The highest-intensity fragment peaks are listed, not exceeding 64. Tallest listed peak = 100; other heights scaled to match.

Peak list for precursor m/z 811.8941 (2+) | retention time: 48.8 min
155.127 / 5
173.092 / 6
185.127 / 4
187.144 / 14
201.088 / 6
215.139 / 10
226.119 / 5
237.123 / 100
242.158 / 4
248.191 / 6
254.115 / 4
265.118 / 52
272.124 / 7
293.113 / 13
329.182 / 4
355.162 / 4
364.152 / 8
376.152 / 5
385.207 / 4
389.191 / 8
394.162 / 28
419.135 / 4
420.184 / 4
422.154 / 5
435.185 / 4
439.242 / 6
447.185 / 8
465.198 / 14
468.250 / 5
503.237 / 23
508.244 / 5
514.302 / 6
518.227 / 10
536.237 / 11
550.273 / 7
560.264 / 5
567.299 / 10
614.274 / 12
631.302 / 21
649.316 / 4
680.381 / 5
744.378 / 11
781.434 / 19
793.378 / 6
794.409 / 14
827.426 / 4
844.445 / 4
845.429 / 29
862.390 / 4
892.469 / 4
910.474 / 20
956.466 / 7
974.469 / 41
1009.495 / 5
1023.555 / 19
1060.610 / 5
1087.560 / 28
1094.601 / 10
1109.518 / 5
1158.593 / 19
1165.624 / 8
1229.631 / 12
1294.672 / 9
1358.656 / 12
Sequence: TYEAALETIQNM[Oxidation]SK[Label:13C(6)15N(2)]
Confidence in the match: very strong
Calculated mass: 1621.7749 Da; Mass error: -0.8 ppm; Matched intensity: 85%; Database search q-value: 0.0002; Protein: 26S proteasome non-ATPase regulatory subunit 11 (PSMD11, O00231); Protein positions: 396-409; Neutral mass: 1621.774 Da; Order taken from the database: T1-Y2
Marked peaks: y1+ (155.127), int EA-CO (173.092), int AL (185.127), int TI-CO (187.144), int EA (201.088), int TI (215.139), a2+ (237.123), y2+ (242.158), int EAA-H2O (254.115), b2+ (265.118), int EAA (272.124), int YE (293.113), int YEA (364.152), b3-H2O+ (376.152), int EAAL (385.207), y3+ (389.191), b3+ (394.162), int YEAA (435.185), y4-CH4SO+ (439.242), b4-H2O+ (447.185), b4+ (465.198), y4+ (503.237), a5+ (508.244), b5-H2O+ (518.227), b5+ (536.237), y5-CH4SO+ (567.299), y5-NH3+ (614.274), y5+ (631.302), b6+ (649.316), y6-CH4SO+ (680.381), y6+ (744.378), y7-CH4SO+ (781.434), y7-H2O+ (827.426), y7+ (845.429), y8-CH4SO+ (910.474), y8-H2O+ (956.466), y8+ (974.469), y9-CH4SO+ (1023.555), y9+ (1087.560), y10+ (1158.593), y11-CH4SO+ (1165.624), y11+ (1229.631), y12-CH4SO+ (1294.672), y12+ (1358.656)

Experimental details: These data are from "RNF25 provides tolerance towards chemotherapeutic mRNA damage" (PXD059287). Organism of origin: Homo sapiens. The sample: strain: HAP1; material: cells; dose: 5 µM; time: 4 hours; extract: diGly (ubiquitin remnant) peptide enrichment. The peptides result from digestion with trypsin. Spectra were recorded on Q Exactive Plus using HCD fragmentation.